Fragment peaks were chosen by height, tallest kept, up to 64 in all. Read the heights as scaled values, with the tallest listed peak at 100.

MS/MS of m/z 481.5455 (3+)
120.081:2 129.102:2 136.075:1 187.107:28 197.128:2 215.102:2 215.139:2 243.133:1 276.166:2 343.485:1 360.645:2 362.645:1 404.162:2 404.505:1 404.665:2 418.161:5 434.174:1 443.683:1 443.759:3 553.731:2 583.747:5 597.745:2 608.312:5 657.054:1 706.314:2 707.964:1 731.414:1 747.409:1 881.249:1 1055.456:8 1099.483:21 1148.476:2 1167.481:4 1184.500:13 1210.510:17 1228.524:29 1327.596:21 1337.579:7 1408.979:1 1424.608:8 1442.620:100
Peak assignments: nothing assigned
Candidate: unknown

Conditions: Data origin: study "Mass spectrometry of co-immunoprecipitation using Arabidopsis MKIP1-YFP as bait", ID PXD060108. The sample was taken from Arabidopsis thaliana. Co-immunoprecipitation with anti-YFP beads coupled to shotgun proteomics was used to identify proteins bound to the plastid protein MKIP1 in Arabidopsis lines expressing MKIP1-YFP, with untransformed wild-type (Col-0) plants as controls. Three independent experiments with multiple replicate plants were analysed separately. Recorded for this sample: strain: Col-0; extract: anti-YFP co-immunoprecipitate. Digest: trypsin. Mass spectrometer: Q Exactive. These are deconvoluted peaks, so an ion of higher charge, the precursor included, can appear at its 1+ m/z.